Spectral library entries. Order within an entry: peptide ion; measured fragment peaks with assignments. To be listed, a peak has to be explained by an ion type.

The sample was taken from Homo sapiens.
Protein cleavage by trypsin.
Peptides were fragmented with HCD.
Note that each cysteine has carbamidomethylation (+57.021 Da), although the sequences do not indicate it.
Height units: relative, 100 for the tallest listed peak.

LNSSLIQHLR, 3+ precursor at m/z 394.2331
174.088 [8] [internal-NS-CO]
175.119 [23] [y1]
202.082 [12] [internal-NS]
211.108 [11] [b2-NH3]
228.134 [13] [b2]
270.145 [11] [internal-SSL-H2O]
288.154 [10] [internal-SSL]
288.203 [22] [y2]
333.705 [12] [y5++]
384.188 [7] [b4-H2O]
390.247 [10] [y6++]
425.261 [44] [y3]
433.763 [10] [y7++]
477.280 [28] [y8++]
498.258 [8] [b5-NH3]
525.297 [8] [y9-H2O++]
525.789 [34] [y9-NH3++]
534.301 [22] [y9++]
553.320 [100] [y4]
666.404 [69] [y5]
779.487 [28] [y6]
848.504 [6] [y7-H2O]
866.518 [19] [y7]
Probability correct: 99%

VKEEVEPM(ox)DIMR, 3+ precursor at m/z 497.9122
175.120 [16] [y1]
201.124 [8] [internal-EV-CO]
228.172 [10] [b2]
229.119 [10] [internal-EV]
231.098 [3] [internal-EE-CO]
241.082 [3] [internal-EE-H2O]
245.096 [4] [internal-PM(ox)]
259.094 [9] [internal-EE]
289.134 [7] [y2-NH3]
306.161 [24] [y2]
339.204 [8] [b3-H2O]
348.684 [4] [b6-H2O++]
357.214 [7] [b3]
357.685 [42] [b6++]
360.125 [6] [internal-PM(ox)D]
389.684 [100] [y6++]
406.215 [4] [b7++]
419.245 [29] [y3]
468.246 [9] [b4-H2O]
486.261 [12] [b4]
487.202 [4] [internal-EEVE]
534.272 [84] [y4]
557.332 [4] [a5]
567.317 [4] [b5-H2O]
585.327 [16] [b5]
617.310 [24] [y5-CH4SO]
681.307 [26] [y5]
696.359 [10] [b6-H2O]
714.365 [59] [b6]
778.361 [31] [y6]
889.394 [7] [y7-H2O]
Probability correct: 98%

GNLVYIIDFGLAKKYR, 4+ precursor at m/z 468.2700
120.081 [18] [Imm-F]
136.076 [31] [Imm-Y]
155.046 [8] [b2-NH3]
172.072 [21] [b2]
175.119 [11] [y1]
185.166 [11] [internal-LV-CO]
201.124 [5] [internal-ID-CO]
213.160 [4] [internal-LV]
229.119 [5] [internal-ID]
235.108 [16] [internal-DF-CO]
235.144 [7] [internal-VY-CO]
242.151 [8] [internal-GLA]
249.160 [25] [internal-YI-CO]
263.105 [8] [internal-DF]
263.138 [6] [internal-VY]
277.155 [8] [internal-YI]
285.157 [22] [b3]
320.125 [15] [internal-DFG]
333.208 [4] [y5++]
338.183 [7] [y2]
367.198 [14] [b4-NH3]
384.226 [9] [b4]
389.753 [7] [y6++]
418.262 [30] [y7++]
466.278 [17] [y3]
491.797 [67] [y8++]
519.295 [7] [a5]
530.263 [11] [b5-NH3]
540.303 [6] [y9-H2O++]
547.290 [8] [b5]
549.310 [100] [y9++]
594.374 [21] [y4]
605.852 [75] [y10++]
643.345 [7] [b6-NH3]
662.396 [19] [y11++]
665.411 [35] [y5]
743.926 [12] [y12++]
744.427 [15] [y12++ M+1]
778.495 [8] [y6]
835.516 [24] [y7]
982.590 [9] [y8]
1097.606 [10] [y9]
Probability correct: 99%

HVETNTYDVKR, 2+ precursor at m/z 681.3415
110.071 [20] [Imm-H]
175.119 [17] [y1]
209.139 [49] [a2]
237.134 [86] [b2]
303.214 [2] [y2]
348.165 [12] [b3-H2O]
366.175 [11] [b3]
402.282 [15] [y3]
467.225 [2] [b4]
517.308 [2] [y4]
563.274 [1] [y9++]
581.272 [3] [b5]
612.816 [13] [y10++]
672.338 [22] [prec-H2O++]
672.834 [34] [prec-NH3++]
781.420 [2] [y6]
845.375 [2] [b7]
895.457 [9] [y7]
960.397 [9] [b8]
996.510 [20] [y8]
1059.475 [2] [b9]
1107.536 [3] [y9-H2O]
1108.521 [2] [y9-NH3]
1125.552 [100] [y9]
1187.577 [8] [b10]
1224.622 [17] [y10]
Probability correct: 99%